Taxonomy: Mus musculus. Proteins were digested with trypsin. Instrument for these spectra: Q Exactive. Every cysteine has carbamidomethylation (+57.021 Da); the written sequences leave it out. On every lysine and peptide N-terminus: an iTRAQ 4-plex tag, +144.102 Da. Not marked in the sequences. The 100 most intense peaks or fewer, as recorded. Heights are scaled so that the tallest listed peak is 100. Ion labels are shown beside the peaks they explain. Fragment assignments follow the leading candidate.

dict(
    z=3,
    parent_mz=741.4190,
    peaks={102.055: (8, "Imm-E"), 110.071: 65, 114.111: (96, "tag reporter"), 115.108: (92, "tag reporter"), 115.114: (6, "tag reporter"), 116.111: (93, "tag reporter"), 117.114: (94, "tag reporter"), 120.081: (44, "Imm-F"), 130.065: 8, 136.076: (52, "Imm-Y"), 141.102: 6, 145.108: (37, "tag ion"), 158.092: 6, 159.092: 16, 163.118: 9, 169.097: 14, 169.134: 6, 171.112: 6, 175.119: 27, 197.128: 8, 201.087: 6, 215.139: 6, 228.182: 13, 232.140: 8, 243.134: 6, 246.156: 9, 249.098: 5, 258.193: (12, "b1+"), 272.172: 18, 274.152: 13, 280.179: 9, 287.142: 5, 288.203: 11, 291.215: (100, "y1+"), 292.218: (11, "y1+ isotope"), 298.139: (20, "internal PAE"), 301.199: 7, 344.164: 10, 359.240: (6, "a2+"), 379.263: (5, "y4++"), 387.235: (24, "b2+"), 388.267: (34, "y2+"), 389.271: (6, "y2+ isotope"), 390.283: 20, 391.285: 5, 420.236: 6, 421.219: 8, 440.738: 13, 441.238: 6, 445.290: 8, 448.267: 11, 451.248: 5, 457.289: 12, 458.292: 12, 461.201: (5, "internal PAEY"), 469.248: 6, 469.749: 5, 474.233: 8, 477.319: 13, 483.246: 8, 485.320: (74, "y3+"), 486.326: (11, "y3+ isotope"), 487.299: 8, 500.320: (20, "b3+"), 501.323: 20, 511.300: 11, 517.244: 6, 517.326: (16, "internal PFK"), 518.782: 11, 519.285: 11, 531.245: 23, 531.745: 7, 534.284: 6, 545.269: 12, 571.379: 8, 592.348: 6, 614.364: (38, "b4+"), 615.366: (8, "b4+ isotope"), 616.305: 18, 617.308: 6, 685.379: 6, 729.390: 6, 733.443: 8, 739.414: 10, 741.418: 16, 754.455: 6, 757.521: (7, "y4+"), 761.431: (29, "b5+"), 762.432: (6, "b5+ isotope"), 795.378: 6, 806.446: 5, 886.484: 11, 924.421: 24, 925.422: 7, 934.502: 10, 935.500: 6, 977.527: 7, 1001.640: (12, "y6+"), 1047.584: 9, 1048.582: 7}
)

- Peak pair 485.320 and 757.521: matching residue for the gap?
  They sit 272.201 apart, and that matches lysine (K) with an iTRAQ 4-plex tag (residue mass 272.197).

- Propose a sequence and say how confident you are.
  IEINFPAEYPFKPPK - fairly confident, 90%